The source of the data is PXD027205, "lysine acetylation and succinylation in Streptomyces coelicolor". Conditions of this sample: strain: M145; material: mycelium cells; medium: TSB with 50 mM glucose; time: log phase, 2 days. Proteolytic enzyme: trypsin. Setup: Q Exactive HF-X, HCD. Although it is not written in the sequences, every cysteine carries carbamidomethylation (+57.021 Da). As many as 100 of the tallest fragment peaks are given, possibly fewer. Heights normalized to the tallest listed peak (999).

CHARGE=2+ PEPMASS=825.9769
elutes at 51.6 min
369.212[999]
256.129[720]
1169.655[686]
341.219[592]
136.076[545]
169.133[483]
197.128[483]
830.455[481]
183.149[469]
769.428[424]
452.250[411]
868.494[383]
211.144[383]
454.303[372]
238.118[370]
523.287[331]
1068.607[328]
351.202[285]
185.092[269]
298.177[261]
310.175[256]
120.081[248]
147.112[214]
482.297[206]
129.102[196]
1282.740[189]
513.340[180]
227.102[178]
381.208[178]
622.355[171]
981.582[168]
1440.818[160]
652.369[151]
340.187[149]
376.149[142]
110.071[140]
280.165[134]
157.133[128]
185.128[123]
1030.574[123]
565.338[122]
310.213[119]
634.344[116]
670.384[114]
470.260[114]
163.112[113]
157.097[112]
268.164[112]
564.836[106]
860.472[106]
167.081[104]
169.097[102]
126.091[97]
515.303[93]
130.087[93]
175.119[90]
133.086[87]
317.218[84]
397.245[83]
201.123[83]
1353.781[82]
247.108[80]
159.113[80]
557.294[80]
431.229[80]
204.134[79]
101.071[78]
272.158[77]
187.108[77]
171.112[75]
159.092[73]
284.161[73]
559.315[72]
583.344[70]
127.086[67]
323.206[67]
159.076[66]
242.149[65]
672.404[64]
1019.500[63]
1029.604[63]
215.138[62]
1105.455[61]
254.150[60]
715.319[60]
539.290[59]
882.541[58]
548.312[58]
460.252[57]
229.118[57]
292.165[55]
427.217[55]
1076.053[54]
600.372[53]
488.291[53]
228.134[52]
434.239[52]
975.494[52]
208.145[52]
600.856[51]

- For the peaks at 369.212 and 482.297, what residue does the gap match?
  It works out to 113.085, which fits leucine or isoleucine (L/I) (residue mass 113.084).

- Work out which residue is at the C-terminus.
  Residue: lysine (K).

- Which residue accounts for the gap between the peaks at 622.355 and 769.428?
  Gap of 147.073 observed, consistent with residue mass 147.068 for phenylalanine (F).

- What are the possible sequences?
    LPSAITSIVFVAAAYK - 99%

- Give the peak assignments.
  147.11 y1, 310.18 y2, 381.21 y3, 452.25 y4, 523.29 y5, 622.36 y6, 769.43 y7, 868.49 y8, 981.58 y9, 1068.61 y10, 1169.66 y11, 1282.74 y12, 1353.78 y13, 1440.82 y14, 211.14 b2, 298.18 b3, 369.21 b4, 482.30 b5, 583.34 b6, 670.38 b7, 1029.60 b10, 129.10 y1-H2O, 130.09 y1-NH3, 292.17 y2-H2O, 434.24 y4-H2O, 280.17 b3-H2O, 351.20 b4-H2O, 565.34 b6-H2O, 652.37 b7-H2O, 183.15 a2, 341.22 a4, 454.30 a5, 157.10 int(PS-CO), 157.13 int(AI-CO), 159.08 int(SA), 167.08 int(PS-H2O), 171.11 int(VA), 185.09 int(PS), 185.13 int(AI), 197.13 int(IT-H2O), 201.12 int(SI), 215.14 int(IT), 238.12 int(PSA-H2O), 242.15 int(VAA), 254.15 int(SAI-H2O), 256.13 int(PSA), 272.16 int(SAI), 470.26 int(PSAIT), 557.29 int(PSAITS), 120.08 F immonium, 136.08 Y immonium

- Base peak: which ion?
  The ion b4 gives the peak at m/z 369.212; it corresponds to the first 4 residues (LPSA), charge 1+.

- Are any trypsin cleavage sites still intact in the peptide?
  Count: 0.

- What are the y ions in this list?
  y1, y2, y3, y4, y5, y6, y7, y8, y9, y10, y11, y12, y13 and y14.